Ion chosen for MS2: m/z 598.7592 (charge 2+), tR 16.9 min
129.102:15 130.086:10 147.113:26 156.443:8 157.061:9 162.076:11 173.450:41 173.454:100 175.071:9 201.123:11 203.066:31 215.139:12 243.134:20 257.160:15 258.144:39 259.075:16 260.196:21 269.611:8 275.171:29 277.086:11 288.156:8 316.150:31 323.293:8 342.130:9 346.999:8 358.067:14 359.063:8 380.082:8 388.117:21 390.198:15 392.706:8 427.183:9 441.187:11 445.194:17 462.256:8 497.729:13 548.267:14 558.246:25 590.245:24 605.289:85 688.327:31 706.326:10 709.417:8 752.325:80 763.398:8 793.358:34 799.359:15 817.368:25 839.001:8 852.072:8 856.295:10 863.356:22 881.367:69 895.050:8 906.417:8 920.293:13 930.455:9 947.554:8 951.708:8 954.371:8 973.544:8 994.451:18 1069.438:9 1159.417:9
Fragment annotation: y1 +K (147.113), y2 +Q (275.171), y3 +D (390.198), y5 +GT (548.267), y6 +G (605.289), y7 +M[+15.9949] (752.325), y8 +E (881.367), y8^2 (441.187), y9 +I (994.451), y9^2 (497.729), b2 +SD (203.066), b3 +I (316.150), b4 +E (445.194), y1-18 (129.102), y1-17 (130.086), y2-18 (257.160), y2-17 (258.144), y7-64 (688.327), y8-64 (817.368), y8-18 (863.356), y9-64 (930.455), b4-18 (427.183), a2 (175.071), a3 (288.156), prec-17^2 (590.245), internal IE-28 (215.139), internal IE (243.134), internal EM[+15.9949]-18 (259.075), internal EM[+15.9949] (277.086)
Possible sequences:
1) SDIEM[+15.9949]GGTDQK	99%
Chemical formula: C46H77N13O22S
Precursor error: +1.0 ppm
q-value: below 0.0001
From protein: Tyrosine--tRNA ligase (tyrS, A0AA86DZ68)
Protein positions: 187-197
Measured neutral mass: 1195.504 Da

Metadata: The study's record names Sulfurospirillum multivorans and Sulfurospirillum cavolei NBRC 109482. Conditions of this sample: material: cells; extract: crude extract, short SDS gel cleanup. Proteins were digested with trypsin. Spectra from Orbitrap Fusion, fragmentation method HCD.